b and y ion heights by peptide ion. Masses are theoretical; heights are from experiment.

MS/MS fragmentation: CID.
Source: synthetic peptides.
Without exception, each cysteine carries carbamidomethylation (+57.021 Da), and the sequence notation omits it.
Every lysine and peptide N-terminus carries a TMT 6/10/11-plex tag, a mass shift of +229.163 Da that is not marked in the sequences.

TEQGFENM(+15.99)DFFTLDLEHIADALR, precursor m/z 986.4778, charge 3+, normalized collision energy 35
329.698 [0.04] (y6^2)
331.218 [0.04] (b1)
359.240 [0.42] (y3)
398.227 [0.04] (y7^2)
460.260 [0.17] (b2)
462.749 [0.08] (y8^2)
474.267 [0.17] (y4)
519.291 [0.25] (y9^2)
545.304 [0.46] (y5)
588.319 [0.17] (b3)
633.346 [0.17] (y11^2)
645.341 [0.21] (b4)
658.388 [0.33] (y6)
683.870 [0.25] (y12^2)
757.404 [0.25] (y13^2)
792.409 [0.42] (b5)
795.447 [0.62] (y7)
830.938 [0.54] (y14^2)
888.452 [0.17] (y15^2)
921.452 [0.54] (b6)
924.490 [0.58] (y8)
961.969 [0.21] (y16^2)
1018.991 [0.12] (y17^2)
1035.495 [0.17] (b7)
1037.574 [0.38] (y9)
1083.512 [0.17] (y18^2)
1150.523 [0.25] (b17^2)
1152.601 [0.62] (y10)
1182.530 [0.17] (b8)
1185.557 [0.08] (y20^2)
1207.065 [0.29] (b18^2)
1242.583 [0.25] (b19^2)
1265.685 [0.29] (y11)
1297.557 [0.29] (b9)
1300.097 [1.00] (b20^2)
1335.615 [0.17] (b21^2)
1366.733 [0.33] (y12)
1392.157 [0.29] (b22^2)
1444.625 [0.21] (b10)
1513.801 [0.17] (y13)
1591.694 [0.12] (b11)
1692.741 [0.04] (b12)
1920.852 [0.04] (b14)

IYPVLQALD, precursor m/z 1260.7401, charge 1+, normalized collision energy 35
446.225 [0.03] (y4)
506.318 [1.00] (b2)
559.309 [0.06] (y5)
603.370 [0.12] (b3)
702.439 [0.71] (b4)
755.430 [0.21] (y7)
815.523 [0.56] (b5)
918.493 [0.26] (y8)
943.581 [0.74] (b6)
1014.619 [0.79] (b7)
1127.703 [0.35] (b8)

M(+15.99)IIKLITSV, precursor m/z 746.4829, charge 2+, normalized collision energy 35
377.206 [0.08] (b1)
480.819 [0.14] (b4^2)
490.290 [0.07] (b2)
501.842 [0.22] (y7^2)
537.362 [0.31] (b5^2)
558.384 [0.01] (y8^2)
593.904 [1.00] (b6^2)
603.374 [0.14] (b3)
644.427 [0.73] (b7^2)
687.943 [0.37] (b8^2)
889.592 [0.15] (y6)
960.632 [0.02] (b4)
1002.676 [0.14] (y7)
1073.716 [0.02] (b5)
1115.760 [0.15] (y8)
1186.800 [0.02] (b6)

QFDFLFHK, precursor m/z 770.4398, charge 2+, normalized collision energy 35
358.229 [0.13] (b1)
376.276 [0.37] (y1)
505.297 [0.06] (b2)
513.335 [0.30] (y2)
591.829 [0.04] (y7^2)
620.324 [1.00] (b3)
660.403 [0.24] (y3)
880.477 [0.20] (b5)
920.556 [0.71] (y5)
1027.545 [0.24] (b6)
1035.583 [0.13] (y6)
1164.604 [0.21] (b7)
1182.651 [0.23] (y7)

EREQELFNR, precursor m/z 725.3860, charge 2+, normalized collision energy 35
289.162 [0.07] (y2)
359.213 [0.24] (b1)
386.711 [0.07] (b4^2)
436.230 [0.07] (y3)
451.232 [0.09] (b5^2)
468.233 [0.04] (y7^2)
507.775 [0.04] (b6^2)
515.314 [0.18] (b2)
546.283 [0.82] (y8^2)
549.314 [1.00] (y4)
581.309 [0.15] (b7^2)
638.330 [0.78] (b8^2)
644.357 [0.49] (b3)
678.357 [0.22] (y5)
772.415 [0.24] (b4)
806.416 [0.35] (y6)
901.458 [0.67] (b5)
935.458 [0.29] (y7)
1014.542 [0.11] (b6)
1091.559 [0.18] (y8)
1161.610 [0.15] (b7)
1275.653 [0.49] (b8)

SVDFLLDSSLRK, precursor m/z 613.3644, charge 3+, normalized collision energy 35
317.202 [0.02] (b1)
323.234 [0.01] (y3^2)
366.750 [0.01] (y4^2)
376.276 [0.10] (y1)
410.266 [1.00] (y5^2)
416.271 [0.02] (b2)
467.780 [0.02] (y6^2)
524.322 [0.01] (y7^2)
531.298 [0.23] (b3)
532.377 [0.06] (y2)
580.864 [0.02] (y8^2)
645.461 [0.02] (y3)
654.398 [0.26] (y9^2)
678.366 [0.09] (b4)
711.911 [0.05] (y10^2)
732.493 [0.05] (y4)
761.446 [0.06] (y11^2)
791.450 [0.12] (b5)
819.525 [0.03] (y5)
904.534 [0.04] (b6)
934.552 [0.01] (y6)
1019.561 [0.30] (b7)

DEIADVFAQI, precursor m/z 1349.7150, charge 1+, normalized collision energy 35
474.240 [0.10] (b2)
587.324 [0.12] (b3)
658.361 [0.11] (b4)
773.388 [1.00] (b5)
872.456 [0.62] (b6)
1019.525 [0.57] (b7)
1090.562 [0.52] (b8)
1218.620 [0.54] (b9)

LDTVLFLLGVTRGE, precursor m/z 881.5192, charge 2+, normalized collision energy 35
343.254 [0.15] (b1)
361.183 [0.04] (y3)
462.231 [0.06] (y4)
559.329 [0.37] (b3)
561.299 [0.05] (y5)
602.358 [0.02] (y11^2)
658.397 [0.55] (b4)
731.405 [0.30] (y7)
771.481 [0.65] (b5)
779.482 [0.32] (b12^2)
807.993 [0.10] (b13^2)
844.489 [0.24] (y8)
918.550 [0.70] (b6)
991.557 [0.50] (y9)
1031.634 [0.57] (b7)
1104.641 [0.61] (y10)
1144.718 [0.27] (b8)
1201.739 [0.18] (b9)
1203.710 [0.24] (y11)
1300.808 [0.08] (b10)
1304.757 [1.00] (y12)
1401.855 [0.07] (b11)
1419.784 [0.42] (y13)

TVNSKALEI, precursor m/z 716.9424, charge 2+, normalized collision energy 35
331.218 [0.05] (b1)
401.765 [0.02] (y5^2)
430.286 [0.04] (b2)
494.813 [0.14] (b5^2)
530.332 [0.29] (b6^2)
544.329 [0.03] (b3)
586.874 [0.39] (b7^2)
631.361 [0.02] (b4)
651.395 [1.00] (b8^2)
802.524 [0.03] (y5)
889.556 [0.04] (y6)
1003.599 [0.09] (y7)
1102.667 [0.07] (y8)

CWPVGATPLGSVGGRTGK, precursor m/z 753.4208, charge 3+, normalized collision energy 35
345.727 [0.02] (y4^2)
376.276 [0.05] (y1)
390.201 [0.24] (b1)
433.297 [0.04] (y2)
452.282 [0.02] (y7^2)
495.798 [0.01] (y8^2)
524.309 [0.02] (y9^2)
534.345 [0.06] (y3)
576.280 [0.23] (b2)
629.377 [0.23] (y11^2)
673.333 [0.04] (b3)
679.901 [0.09] (y12^2)
690.446 [0.02] (y4)
715.420 [0.06] (y13^2)
743.931 [0.16] (y14^2)
772.401 [0.09] (b4)
793.465 [0.07] (y15^2)
804.489 [0.06] (y6)
829.423 [0.06] (b5)
841.991 [1.00] (y16^2)
862.959 [0.03] (b15^2)
900.460 [0.09] (b6)
903.557 [0.03] (y7)
913.483 [0.03] (b16^2)
935.031 [0.35] (y17^2)
941.993 [0.03] (b17^2)
990.589 [0.03] (y8)
1001.508 [0.12] (b7)
1047.611 [0.06] (y9)
1160.695 [0.01] (y10)
1211.644 [0.01] (b9)
1257.748 [0.12] (y11)
1358.795 [0.02] (y12)
1486.854 [0.02] (y14)
1682.975 [0.01] (y16)

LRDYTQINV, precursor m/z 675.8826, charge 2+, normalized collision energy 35
232.129 [0.01] (y2)
343.254 [0.03] (b1)
345.213 [0.02] (y3)
439.750 [0.04] (b5^2)
473.272 [0.02] (y4)
499.355 [0.01] (b2)
503.780 [0.16] (b6^2)
560.322 [0.17] (b7^2)
574.320 [0.02] (y5)
614.382 [0.15] (b3)
617.343 [1.00] (b8^2)
737.383 [0.02] (y6)
777.446 [0.01] (b4)
878.493 [0.06] (b5)
1006.552 [0.07] (b6)
1008.511 [0.01] (y8)
1119.636 [0.07] (b7)